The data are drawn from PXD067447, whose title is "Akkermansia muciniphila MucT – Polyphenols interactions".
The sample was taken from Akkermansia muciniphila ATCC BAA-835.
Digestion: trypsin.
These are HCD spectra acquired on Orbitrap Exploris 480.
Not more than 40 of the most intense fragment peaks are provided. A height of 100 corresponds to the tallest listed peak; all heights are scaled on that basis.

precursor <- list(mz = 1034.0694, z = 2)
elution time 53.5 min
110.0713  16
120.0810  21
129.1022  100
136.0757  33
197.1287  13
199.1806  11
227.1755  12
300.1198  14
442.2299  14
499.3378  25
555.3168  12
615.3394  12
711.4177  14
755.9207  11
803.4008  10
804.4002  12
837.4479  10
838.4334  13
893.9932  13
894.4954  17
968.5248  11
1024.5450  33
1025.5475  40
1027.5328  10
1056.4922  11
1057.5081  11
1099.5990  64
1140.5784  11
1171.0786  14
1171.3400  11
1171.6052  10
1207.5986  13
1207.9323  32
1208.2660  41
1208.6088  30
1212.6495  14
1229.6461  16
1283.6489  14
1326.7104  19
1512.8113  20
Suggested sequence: AGAELLWNLPGDLAADSILK (prob. 0.60)
Precursor neutral mass: 2066.124 Da
Peak annotations:
- 129.1022: y1-H2O
- 442.2299: b5
- 555.3168: b6
- 968.5248: b9
- 1025.5475: parent-NH3(2+)
- 1099.5990: y11
- 1326.7104: y13
- 1512.8113: y14